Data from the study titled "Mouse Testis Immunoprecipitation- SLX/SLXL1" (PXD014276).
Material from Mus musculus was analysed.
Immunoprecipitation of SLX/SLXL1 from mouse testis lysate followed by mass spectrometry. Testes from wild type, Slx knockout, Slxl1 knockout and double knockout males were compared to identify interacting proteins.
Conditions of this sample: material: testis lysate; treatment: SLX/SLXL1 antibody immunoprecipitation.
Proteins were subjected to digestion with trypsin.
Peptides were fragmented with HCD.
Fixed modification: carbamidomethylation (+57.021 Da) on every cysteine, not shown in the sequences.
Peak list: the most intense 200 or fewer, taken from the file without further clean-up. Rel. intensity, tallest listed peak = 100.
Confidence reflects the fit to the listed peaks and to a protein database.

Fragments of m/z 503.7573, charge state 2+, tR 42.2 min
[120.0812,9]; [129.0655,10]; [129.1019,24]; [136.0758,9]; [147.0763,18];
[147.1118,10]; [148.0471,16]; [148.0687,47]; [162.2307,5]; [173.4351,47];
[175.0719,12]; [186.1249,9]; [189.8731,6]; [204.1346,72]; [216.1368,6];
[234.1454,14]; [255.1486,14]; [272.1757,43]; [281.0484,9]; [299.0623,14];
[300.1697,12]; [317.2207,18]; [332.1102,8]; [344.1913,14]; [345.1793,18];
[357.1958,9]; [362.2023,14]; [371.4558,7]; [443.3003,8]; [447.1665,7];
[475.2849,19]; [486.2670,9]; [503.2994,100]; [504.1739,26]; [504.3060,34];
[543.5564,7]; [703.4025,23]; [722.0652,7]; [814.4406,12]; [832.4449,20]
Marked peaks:
147.1118  y1 +K
234.1454  y2 +S
362.2023  y3 +Q
475.2849  y4 +I
703.4025  y6 +DI
832.4449  y7 +E
175.0719  b2 +SS
129.1019  y1-H2O
216.1368  y2-H2O
344.1913  y3-H2O
345.1793  y3-NH3
814.4406  y7-H2O
147.0763  a2
332.1102  int. SED
Candidate: SSEDIIQSK (confidence 0.99)
Formula: C41H71N11O18; Calculated mass: 1005.4979 Da; Error: +2.2 ppm; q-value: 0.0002; Organism: Mus musculus; Observed mass: 1005.500 Da